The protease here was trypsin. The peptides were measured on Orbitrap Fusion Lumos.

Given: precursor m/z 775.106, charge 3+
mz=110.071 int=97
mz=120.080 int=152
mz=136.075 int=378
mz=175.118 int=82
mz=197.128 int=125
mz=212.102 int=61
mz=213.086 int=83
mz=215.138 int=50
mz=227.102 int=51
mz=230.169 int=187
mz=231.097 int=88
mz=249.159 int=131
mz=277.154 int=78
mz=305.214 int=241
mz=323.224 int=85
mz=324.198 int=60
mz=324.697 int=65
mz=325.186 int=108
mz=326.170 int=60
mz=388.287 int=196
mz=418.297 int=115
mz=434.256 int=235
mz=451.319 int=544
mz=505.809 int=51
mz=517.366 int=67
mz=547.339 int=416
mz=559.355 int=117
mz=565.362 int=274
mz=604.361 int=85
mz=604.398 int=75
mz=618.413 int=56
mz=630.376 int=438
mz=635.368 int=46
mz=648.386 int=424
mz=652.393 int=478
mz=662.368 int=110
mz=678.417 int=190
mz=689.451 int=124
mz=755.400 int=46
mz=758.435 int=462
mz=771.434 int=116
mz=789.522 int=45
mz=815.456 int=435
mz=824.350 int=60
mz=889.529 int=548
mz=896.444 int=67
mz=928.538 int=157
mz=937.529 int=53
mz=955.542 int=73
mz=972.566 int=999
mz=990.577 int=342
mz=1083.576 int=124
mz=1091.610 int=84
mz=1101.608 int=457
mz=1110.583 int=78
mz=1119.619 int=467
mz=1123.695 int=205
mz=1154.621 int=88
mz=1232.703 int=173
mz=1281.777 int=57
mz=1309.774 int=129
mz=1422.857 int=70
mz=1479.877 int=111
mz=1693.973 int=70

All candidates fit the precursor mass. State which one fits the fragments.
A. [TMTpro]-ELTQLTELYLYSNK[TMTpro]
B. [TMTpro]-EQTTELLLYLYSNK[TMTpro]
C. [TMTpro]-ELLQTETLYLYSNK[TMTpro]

Answer A: [TMTpro]-ELTQLTELYLYSNK[TMTpro].

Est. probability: 0.99
Marked peaks:
immonium Y 136.075
internal-LT-18 197.128
internal-TE-18 213.086
internal-LT 215.138
internal-TE 231.097
internal-LY-28 249.159
internal-LY 277.154
intact tag 305.214
b(1) 434.256
y(1) 451.319
b(2) 547.339
y(2) 565.362
b(3)-18 630.376
y(3)-17 635.368
b(3) 648.386
y(3) 652.393
b(4)-18 758.435
y(4) 815.456
b(5) 889.529
y(5) 928.538
b(6)-18 972.566
b(6) 990.577
y(6) 1091.610
b(7)-18 1101.608
b(7) 1119.619
b(8) 1232.703